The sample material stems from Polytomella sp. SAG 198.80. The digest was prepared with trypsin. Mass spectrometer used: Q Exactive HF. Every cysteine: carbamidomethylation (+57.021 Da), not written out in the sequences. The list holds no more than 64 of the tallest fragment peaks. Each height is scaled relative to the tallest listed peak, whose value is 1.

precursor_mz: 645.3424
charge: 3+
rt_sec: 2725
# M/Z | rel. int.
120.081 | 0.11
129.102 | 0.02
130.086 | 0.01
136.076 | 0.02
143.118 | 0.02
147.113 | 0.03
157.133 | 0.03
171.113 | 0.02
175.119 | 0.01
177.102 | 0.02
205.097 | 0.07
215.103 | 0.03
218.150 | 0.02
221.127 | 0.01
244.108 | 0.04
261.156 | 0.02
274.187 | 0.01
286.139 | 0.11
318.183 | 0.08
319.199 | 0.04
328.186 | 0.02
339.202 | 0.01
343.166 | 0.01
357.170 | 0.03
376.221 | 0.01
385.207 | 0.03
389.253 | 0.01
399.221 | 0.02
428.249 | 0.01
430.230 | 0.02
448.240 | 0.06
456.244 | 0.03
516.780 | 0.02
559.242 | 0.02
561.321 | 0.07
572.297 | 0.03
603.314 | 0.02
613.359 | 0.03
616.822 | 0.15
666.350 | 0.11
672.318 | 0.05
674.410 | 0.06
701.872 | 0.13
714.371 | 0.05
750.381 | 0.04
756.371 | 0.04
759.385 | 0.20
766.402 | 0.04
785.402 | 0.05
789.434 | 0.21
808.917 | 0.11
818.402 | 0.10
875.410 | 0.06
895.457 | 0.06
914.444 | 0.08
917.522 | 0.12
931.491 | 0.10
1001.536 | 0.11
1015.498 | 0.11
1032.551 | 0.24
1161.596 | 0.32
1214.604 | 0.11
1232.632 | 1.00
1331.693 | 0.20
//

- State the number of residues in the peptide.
  Length: 18 residues.

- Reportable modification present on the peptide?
  Negative.

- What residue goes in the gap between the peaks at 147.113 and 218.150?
  The gap equals 71.037 and corresponds to alanine (A), which has a residue mass of 71.037.

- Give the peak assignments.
  147.113 y1 +K
218.150 y2 +A
319.199 y3 +T
448.240 y4 +E
561.321 y5 +L
674.410 y6 +L
789.434 y7 +D
917.522 y8 +K
1032.551 y9 +D
516.780 y9(2+)
1161.596 y10 +E
1232.632 y11 +A
616.822 y11(2+)
1331.693 y12 +V
666.350 y12(2+)
701.872 y13(2+) +A
759.385 y14(2+) +D
808.917 y15(2+) +V
205.097 b2 +FG
318.183 b3 +L
603.314 b6 +VDA
129.102 y1-18
130.086 y1-17
430.230 y4-18
572.297 y10-18(2+)
1214.604 y11-18
750.381 y14-18(2+)
177.102 a2
143.118 int. GL-28
171.113 int. GL
215.103 int. VD
286.139 int. VDA
328.186 int. LVD
385.207 int. GLVD
399.221 int. LVDA
120.081 immonium F

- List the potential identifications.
  FGLVDAVAEDKDLLETAK
Confidence in the match: 99%

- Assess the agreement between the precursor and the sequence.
  theoretical_mz=645.3421; error=+0.5 ppm.